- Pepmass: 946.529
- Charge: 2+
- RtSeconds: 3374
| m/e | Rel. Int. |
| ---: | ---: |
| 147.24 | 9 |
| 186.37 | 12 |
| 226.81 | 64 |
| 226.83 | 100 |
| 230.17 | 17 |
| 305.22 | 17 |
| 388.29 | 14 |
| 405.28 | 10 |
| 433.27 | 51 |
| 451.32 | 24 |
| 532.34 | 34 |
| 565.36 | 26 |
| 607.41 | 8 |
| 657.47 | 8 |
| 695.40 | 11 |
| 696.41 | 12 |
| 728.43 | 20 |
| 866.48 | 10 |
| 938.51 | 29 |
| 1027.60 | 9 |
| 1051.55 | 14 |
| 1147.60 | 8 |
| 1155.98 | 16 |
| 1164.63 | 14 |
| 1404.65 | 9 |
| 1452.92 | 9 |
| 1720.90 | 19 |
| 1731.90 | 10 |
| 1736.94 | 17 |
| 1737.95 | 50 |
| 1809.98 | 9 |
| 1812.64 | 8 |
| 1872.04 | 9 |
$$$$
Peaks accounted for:
451.32  y(1)
565.36  y(2)
728.43  y(3)
433.27  b(1)
532.34  b(2)
695.40  b(3)
866.48  b(5)
1051.55  b(7)
1164.63  b(8)
1147.60  b(8)-NH3
405.28  a(1)
305.22  whole tag
Ranked matches: {"[TMTpro]-QVYGNANLYNK[TMTpro]": "secure"}
Molecular formula: C73[13C]14H136N18[15N]4O24
Calculated monoisotopic mass: 1891.0449 Da
Bond coverage: 8 of 10
Order taken from the database: G4-N5, A6-N7

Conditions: Enzyme: trypsin. Mass spectrometer used: Orbitrap Fusion Lumos.